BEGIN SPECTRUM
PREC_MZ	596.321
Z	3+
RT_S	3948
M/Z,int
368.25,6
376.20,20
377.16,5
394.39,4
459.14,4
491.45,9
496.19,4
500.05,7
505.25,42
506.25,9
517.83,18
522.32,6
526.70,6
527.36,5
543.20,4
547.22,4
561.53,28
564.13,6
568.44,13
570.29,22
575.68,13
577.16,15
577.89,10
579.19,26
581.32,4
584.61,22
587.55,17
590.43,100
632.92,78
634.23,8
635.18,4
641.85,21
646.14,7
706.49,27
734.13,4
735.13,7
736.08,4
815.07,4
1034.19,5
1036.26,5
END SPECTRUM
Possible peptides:
  [TMT6plex]-GSITEYTATEEK[TMT6plex] (good)
Chemical formula: C72[13C]8H129N15[15N]2O28
Explained intensity: 69%
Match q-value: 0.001
Protein match: BCL2/adenovirus E1B 19 kDa protein-interacting protein 2 (Bnip2, O54940)
Residues: 113-124
Residues whose order the peaks leave open: G1-T7
Fragment assignments: y(1) at 376.20; y(2) at 505.25; y(3) at 634.23; y(4) at 735.13; y(4)++ at 368.25; b(7)++ at 491.45; b(9)++ at 577.16; b(11)++ at 706.49; b(4)-H2O at 570.29; b(8)-H2O++ at 517.83; b(9)-H2O++ at 568.44; b(10)-H2O++ at 632.92; a(3) at 459.14; b(10)++ or y(9)-H2O++ at 641.85; parent-H2O+++ at 590.43; y(1) isotope at 377.16; y(2) isotope at 506.25; y(3) isotope at 635.18; y(4) isotope at 736.08

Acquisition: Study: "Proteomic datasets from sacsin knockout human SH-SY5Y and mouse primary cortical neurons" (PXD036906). The sample originates from Mus musculus. The proteins underwent trypsin digestion. Frag. method: CID. Fragment m/z values are accurate only to about 0.5.